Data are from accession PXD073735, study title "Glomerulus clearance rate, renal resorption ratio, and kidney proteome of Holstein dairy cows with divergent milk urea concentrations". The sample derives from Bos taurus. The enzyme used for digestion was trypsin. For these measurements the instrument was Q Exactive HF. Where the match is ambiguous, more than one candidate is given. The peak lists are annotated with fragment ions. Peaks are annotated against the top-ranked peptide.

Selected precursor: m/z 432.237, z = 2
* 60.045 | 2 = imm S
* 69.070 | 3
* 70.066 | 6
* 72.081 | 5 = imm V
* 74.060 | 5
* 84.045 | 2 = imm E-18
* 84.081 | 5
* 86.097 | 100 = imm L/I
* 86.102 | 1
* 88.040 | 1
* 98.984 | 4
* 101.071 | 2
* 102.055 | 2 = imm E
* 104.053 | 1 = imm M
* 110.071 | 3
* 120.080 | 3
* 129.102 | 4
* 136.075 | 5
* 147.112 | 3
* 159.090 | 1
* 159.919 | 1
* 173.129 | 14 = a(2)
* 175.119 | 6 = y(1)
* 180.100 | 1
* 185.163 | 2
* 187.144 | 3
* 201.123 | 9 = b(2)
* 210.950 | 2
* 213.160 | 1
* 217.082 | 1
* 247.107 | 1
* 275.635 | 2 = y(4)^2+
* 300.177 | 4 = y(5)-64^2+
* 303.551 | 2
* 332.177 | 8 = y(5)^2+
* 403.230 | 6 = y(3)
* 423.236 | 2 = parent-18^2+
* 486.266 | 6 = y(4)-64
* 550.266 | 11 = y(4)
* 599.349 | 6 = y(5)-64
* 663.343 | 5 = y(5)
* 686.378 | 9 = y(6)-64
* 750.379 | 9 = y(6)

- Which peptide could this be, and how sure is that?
  ISIM[Oxidation]VER, probability 95%

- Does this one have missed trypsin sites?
  No, none.